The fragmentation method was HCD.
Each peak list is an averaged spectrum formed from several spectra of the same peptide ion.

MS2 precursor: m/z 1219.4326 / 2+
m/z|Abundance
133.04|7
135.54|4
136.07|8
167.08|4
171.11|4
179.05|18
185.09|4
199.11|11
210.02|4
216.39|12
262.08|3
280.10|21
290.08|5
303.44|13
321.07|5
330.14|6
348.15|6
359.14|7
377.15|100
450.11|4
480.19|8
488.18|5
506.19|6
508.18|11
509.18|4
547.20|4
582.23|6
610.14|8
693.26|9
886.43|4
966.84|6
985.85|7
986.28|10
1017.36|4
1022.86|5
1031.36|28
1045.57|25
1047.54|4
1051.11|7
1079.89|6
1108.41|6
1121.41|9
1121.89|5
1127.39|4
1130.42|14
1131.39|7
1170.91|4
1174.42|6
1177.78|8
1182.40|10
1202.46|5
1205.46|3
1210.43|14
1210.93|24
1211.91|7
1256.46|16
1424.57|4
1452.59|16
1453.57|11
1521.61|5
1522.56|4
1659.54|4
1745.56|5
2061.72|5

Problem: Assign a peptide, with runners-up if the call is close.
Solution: PSYC[+57.0215]GQSC[+57.0215]C[+57.0215]RPVC[+57.0215]C[+57.0215]C[+57.0215]EPTC[+57.0215]
ID confidence: 0.99

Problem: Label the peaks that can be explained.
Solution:
- y(1), 179.05
- y(2), 280.10
- y(3), 377.15
- y(4), 506.19
- y(7), 986.28
- y(9), 1182.40
- y(17)++, 1127.39
- y(18)++, 1170.91
- b(2), 185.09
- b(3), 348.15
- b(4), 508.18
- b(6), 693.26
- b(10), 1256.46
- b(12), 1452.59
- b(15)++, 966.84
- b(16), 2061.72
- b(16)++, 1031.36
- b(17)++, 1079.89
- b(18)++, 1130.42
- y(2)-H2O, 262.08
- y(3)-H2O, 359.14
- y(4)-H2O, 488.18
- b(2)-H2O, 167.08
- b(3)-H2O, 330.14
- b(5)-H2O, 547.20
- b(16)-NH3++, 1022.86
- b(18)-H2O++, 1121.41
- b(18)-NH3++, 1121.89
- a(4), 480.19
- a(12), 1424.57
- precursor-H2O++, 1210.43
- precursor-NH3++, 1210.93
- internal PT-CO, 171.11
- internal PT, 199.11
- internal C[+57.0215]E, 290.08
- internal C[+57.0215]C[+57.0215], 321.07
- internal C[+57.0215]C[+57.0215]E, 450.11
- internal YC[+57.0215]GQ, 509.18
- internal C[+57.0215]C[+57.0215]C[+57.0215]E, 610.14
- Imm-C(cam), 133.04
- Imm-Y, 136.07
- b(12) iso1, 1453.57

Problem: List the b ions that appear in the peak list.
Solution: b2, b3, b4, b6, b10, b12, b15, b16, b17 and b18.